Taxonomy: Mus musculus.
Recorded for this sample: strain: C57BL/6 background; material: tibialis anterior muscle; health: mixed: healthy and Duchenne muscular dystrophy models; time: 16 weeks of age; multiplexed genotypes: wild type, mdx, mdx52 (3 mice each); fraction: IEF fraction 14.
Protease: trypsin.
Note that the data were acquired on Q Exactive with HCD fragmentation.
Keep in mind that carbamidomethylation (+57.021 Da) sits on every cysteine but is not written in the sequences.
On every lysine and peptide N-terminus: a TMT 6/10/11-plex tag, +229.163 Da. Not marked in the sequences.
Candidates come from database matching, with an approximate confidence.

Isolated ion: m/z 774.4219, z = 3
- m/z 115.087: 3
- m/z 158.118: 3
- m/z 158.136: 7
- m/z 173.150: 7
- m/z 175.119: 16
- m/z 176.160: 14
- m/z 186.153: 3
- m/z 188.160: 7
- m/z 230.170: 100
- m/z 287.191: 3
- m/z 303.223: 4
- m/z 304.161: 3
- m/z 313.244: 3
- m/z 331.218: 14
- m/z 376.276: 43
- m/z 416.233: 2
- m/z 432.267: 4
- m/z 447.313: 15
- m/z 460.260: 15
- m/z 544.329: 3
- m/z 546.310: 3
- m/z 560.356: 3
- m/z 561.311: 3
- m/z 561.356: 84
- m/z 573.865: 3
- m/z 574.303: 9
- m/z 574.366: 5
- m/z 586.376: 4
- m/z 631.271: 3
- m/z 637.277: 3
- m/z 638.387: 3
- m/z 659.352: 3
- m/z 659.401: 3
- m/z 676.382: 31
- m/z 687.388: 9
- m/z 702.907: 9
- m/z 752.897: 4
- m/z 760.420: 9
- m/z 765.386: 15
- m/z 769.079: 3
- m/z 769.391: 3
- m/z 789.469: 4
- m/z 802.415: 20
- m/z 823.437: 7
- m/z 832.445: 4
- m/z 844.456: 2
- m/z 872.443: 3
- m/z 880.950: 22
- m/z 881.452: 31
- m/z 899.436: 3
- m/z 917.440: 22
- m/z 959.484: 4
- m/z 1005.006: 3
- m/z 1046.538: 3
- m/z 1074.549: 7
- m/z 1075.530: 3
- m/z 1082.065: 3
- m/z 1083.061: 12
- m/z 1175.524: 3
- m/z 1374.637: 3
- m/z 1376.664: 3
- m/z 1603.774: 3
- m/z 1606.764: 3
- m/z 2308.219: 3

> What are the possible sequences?
TENLDDEEKLN(+0.98)NAK - 99%

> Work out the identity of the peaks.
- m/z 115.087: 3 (n/a)
- m/z 158.118: 3 (n/a)
- m/z 158.136: 7 (n/a)
- m/z 173.150: 7 (n/a)
- m/z 175.119: 16 (n/a)
- m/z 176.160: 14 (n/a)
- m/z 186.153: 3 (n/a)
- m/z 188.160: 7 (n/a)
- m/z 230.170: 100 (cleaved tag)
- m/z 287.191: 3 (n/a)
- m/z 303.223: 4 (a1)
- m/z 304.161: 3 (n/a)
- m/z 313.244: 3 (n/a)
- m/z 331.218: 14 (b1)
- m/z 376.276: 43 (y1)
- m/z 416.233: 2 (n/a)
- m/z 432.267: 4 (a2)
- m/z 447.313: 15 (y2)
- m/z 460.260: 15 (b2)
- m/z 544.329: 3 (y3-NH3)
- m/z 546.310: 3 (a3)
- m/z 560.356: 3 (n/a)
- m/z 561.311: 3 (n/a)
- m/z 561.356: 84 (y3)
- m/z 573.865: 3 (y6^2+)
- m/z 574.303: 9 (b3)
- m/z 574.366: 5 (y6^2+ isotope)
- m/z 586.376: 4 (int(KLN(+0.98)))
- m/z 631.271: 3 (n/a)
- m/z 637.277: 3 (n/a)
- m/z 638.387: 3 (y7^2+)
- m/z 659.352: 3 (y4-NH3)
- m/z 659.401: 3 (n/a)
- m/z 676.382: 31 (y4)
- m/z 687.388: 9 (b4)
- m/z 702.907: 9 (y8^2+)
- m/z 752.897: 4 (n/a)
- m/z 760.420: 9 (y9^2+)
- m/z 765.386: 15 (n/a)
- m/z 769.079: 3 (n/a)
- m/z 769.391: 3 (n/a)
- m/z 789.469: 4 (y5)
- m/z 802.415: 20 (b5)
- m/z 823.437: 7 (b10^2+)
- m/z 832.445: 4 (n/a)
- m/z 844.456: 2 (n/a)
- m/z 872.443: 3 (b11-NH3^2+)
- m/z 880.950: 22 (b11^2+)
- m/z 881.452: 31 (b11^2+ isotope)
- m/z 899.436: 3 (b6-H2O)
- m/z 917.440: 22 (b6)
- m/z 959.484: 4 (n/a)
- m/z 1005.006: 3 (n/a)
- m/z 1046.538: 3 (n/a)
- m/z 1074.549: 7 (n/a)
- m/z 1075.530: 3 (n/a)
- m/z 1082.065: 3 (n/a)
- m/z 1083.061: 12 (n/a)
- m/z 1175.524: 3 (b8)
- m/z 1374.637: 3 (n/a)
- m/z 1376.664: 3 (n/a)
- m/z 1603.774: 3 (n/a)
- m/z 1606.764: 3 (n/a)
- m/z 2308.219: 3 (n/a)

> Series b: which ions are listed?
b1, b2, b3, b4, b5, b6, b8, b10 and b11.

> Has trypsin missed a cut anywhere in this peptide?
Number missed: 1, directly after K9.

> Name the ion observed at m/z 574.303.
m/z 574.303 = b3; the first 3 residues (TEN), charge 1+.